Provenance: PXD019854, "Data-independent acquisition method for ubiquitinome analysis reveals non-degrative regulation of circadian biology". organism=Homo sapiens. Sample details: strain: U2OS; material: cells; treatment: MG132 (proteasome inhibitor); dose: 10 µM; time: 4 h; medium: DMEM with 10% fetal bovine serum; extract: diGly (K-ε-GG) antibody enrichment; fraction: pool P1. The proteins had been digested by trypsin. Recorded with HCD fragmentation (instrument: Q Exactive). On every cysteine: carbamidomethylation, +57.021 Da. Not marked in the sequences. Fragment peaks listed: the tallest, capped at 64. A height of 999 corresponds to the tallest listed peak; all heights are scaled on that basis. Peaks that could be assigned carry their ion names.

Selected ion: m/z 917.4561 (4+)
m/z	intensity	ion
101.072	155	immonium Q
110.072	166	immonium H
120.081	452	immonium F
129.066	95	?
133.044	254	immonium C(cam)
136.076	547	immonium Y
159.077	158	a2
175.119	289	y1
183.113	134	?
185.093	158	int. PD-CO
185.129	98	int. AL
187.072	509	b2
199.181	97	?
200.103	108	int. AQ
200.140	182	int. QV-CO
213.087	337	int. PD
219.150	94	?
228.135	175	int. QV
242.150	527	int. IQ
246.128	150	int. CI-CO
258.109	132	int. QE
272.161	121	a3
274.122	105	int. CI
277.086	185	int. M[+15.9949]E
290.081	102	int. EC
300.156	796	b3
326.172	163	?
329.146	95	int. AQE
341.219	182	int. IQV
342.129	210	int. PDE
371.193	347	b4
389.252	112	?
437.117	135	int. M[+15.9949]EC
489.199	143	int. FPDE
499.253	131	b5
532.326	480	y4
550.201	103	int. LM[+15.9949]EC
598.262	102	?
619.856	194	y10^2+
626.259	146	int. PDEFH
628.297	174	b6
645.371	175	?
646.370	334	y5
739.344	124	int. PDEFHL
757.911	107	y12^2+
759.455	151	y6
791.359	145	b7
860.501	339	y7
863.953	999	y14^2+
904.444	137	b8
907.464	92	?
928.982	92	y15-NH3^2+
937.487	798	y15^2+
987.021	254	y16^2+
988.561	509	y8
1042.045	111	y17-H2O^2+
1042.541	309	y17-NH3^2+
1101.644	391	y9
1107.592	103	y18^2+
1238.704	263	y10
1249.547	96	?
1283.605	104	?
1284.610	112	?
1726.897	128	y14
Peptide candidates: {"DALAQEYLM[+15.9949]ECIIQVFPDEFHLQTLNPFLR": 0.99}
Modified residues: oxidation on M9
Calculated mass: 3665.7898 Da
Explained intensity: 91%
Bond coverage: 20 of 29
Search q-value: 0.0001
Organism: Homo sapiens
Neutral mass: 3665.795 Da
Order not fixed by the main ion series: D1-A2, M9-I12, I13-Q14, P17-D18, E19-F20, P27-L29